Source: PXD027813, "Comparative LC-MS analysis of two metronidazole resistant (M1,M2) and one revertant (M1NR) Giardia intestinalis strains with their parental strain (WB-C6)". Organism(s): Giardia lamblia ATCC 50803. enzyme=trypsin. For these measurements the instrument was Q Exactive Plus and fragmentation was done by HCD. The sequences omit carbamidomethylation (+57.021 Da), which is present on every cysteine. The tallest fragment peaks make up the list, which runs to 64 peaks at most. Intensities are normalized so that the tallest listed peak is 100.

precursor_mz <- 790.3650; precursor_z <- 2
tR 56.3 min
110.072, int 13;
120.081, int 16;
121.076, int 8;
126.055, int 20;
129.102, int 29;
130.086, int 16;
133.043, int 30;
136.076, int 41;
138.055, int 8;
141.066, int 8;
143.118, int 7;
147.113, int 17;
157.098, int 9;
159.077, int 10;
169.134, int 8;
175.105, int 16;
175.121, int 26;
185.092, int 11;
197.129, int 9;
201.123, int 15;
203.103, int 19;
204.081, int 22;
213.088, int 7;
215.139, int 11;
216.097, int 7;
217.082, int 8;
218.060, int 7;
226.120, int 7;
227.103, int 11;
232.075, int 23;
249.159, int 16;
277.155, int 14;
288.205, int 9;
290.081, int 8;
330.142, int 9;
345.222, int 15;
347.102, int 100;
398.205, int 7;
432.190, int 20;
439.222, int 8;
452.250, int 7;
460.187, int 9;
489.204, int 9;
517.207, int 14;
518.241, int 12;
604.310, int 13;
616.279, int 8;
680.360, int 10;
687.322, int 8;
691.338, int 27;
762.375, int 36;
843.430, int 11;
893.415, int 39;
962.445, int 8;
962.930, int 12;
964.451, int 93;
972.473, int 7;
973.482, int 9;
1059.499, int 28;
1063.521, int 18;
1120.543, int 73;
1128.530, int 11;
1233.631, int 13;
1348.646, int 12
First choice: CADIGVAMASGSDVAR (prob. 99%)
Elemental formula: C62H106N20O24S2; Theoretical neutral mass: 1578.7130 Da; Bonds covered: 11 of 15; Protein: Sodium/potassium-transporting ATPase subunit alpha (GL50803_0096670, A8BV45); Residues: 978-993; Organism: Giardia intestinalis; Residues the ladder does not order: C1-A2, G11-D13, V14-A15
Peak labels:
347.102: b3+
964.451: y10+
1120.543: y12+
893.415: y9+
762.375: y8+
133.043: a1+
129.102: int. GV-CO
691.338: y7+
175.121: y1+
232.075: b2+
204.081: a2+
432.190: a4+
1063.521: y11+
345.222: y3+
517.207: b5+
604.310: y6+
1233.631: y13+
1348.646: y14+
159.077: int. AS
157.098: int. GV
460.187: b4+
687.322: b7+
141.066: int. AS-H2O
616.279: b6+
216.097: int. ASG